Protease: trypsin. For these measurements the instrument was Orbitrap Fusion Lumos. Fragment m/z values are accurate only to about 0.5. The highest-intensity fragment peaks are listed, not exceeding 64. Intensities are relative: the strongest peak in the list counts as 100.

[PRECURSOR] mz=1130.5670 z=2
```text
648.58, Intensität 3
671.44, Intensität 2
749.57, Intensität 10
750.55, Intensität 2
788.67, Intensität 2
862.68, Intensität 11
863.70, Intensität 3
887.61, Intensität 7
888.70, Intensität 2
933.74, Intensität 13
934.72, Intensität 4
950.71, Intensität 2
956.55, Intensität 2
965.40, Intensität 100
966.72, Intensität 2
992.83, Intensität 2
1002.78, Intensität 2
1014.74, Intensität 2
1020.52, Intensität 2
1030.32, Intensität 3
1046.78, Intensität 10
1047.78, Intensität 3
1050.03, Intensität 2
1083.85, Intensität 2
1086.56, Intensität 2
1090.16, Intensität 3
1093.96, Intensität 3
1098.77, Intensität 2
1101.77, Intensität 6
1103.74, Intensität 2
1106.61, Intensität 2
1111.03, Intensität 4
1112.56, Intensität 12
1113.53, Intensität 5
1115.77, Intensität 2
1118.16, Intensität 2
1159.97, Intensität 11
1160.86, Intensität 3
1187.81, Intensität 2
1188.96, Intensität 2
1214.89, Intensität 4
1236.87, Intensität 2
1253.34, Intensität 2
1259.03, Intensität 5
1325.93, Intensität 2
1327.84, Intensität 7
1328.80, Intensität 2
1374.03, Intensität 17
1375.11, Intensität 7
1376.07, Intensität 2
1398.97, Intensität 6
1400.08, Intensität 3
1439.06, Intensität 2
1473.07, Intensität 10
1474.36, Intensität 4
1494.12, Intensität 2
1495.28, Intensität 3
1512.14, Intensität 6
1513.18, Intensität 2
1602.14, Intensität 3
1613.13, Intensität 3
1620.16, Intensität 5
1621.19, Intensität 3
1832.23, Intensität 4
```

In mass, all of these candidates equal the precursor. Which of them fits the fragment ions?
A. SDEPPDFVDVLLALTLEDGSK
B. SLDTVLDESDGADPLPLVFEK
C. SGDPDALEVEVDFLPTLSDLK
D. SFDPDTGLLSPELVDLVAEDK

A (SDEPPDFVDVLLALTLEDGSK). How many b and y ions does each candidate match? 22 for A, 2 for B, 2 for C and 2 for D.

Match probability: 99%
Labelled peaks: y18^2 (965.40) | y13 (1374.03) | y9 (933.74) | y11 (1159.97) | y8 (862.68) | y14 (1473.07) | y10 (1046.78) | y7 (749.57) | b8 (887.61) | b12 (1327.84) | y13 iso1 (1375.11) | b10 (1101.77) | b14 (1512.14) | b13 (1398.97) | y12 (1259.03) | y15 (1620.16) | b11 (1214.89) | y17 (1832.23) | y9 iso1 (934.72) | y10 iso1 (1047.78) | y15-18 (1602.14) | y6 (648.58) | y15 iso1 (1621.19) | b15 (1613.13) | b13 iso1 (1400.08) | y11 iso1 (1160.86) | y8 iso1 (863.70) | b10-18 (1083.85) | b9 (1002.78) | b7 (788.67) | b14 iso1 (1513.18) | b14-18 (1494.12) | y7 iso1 (750.55) | b12 iso1 (1328.80) | b8 iso1 (888.70)